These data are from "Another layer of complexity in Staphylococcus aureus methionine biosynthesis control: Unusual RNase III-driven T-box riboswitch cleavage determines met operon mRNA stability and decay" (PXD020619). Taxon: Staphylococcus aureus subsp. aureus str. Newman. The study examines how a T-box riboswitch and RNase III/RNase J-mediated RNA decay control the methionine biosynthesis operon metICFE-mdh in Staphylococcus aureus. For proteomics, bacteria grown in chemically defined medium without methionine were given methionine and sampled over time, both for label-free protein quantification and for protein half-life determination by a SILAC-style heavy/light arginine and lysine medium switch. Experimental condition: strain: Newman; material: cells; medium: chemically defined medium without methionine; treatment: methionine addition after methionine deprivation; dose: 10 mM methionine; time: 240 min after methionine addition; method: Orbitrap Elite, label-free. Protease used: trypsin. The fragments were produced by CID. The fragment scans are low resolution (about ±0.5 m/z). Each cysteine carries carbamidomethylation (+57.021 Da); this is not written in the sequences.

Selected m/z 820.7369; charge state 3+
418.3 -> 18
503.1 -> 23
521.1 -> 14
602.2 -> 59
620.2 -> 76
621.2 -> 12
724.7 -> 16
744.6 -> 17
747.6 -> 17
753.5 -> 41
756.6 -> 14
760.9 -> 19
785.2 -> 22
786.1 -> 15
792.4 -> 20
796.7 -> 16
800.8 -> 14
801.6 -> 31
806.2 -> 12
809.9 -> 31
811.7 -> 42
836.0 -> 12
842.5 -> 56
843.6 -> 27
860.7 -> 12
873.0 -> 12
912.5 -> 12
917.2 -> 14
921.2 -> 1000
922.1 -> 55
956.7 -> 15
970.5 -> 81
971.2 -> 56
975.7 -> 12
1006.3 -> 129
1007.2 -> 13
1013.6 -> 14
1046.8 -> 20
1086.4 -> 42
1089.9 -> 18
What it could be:
#1 SDSCAVPAASIVCEHVVAFEIAK [fairly confident]
Molecular formula: C106H170N28O35S2
Theoretical neutral mass: 2459.1825 Da
Mass error: +2.6 ppm
Intensity explained: 73%
Bonds covered: 7 of 22
Source protein: Chorismate synthase (aroC, A6QH17)
Position in protein: 338-360
Organism: Staphylococcus aureus
Observed mass: 2459.189 Da
Explained peaks: 921.2 -> y17++, 1006.3 -> y19++, 970.5 -> y18++, 620.2 -> b6+, 602.2 -> b6-H2O+, 842.5 -> b16++, 1086.4 -> y20++, 753.5 -> y21+++, 801.6 -> y14++, 503.1 -> b5-H2O+, 621.2 -> b6+ isotope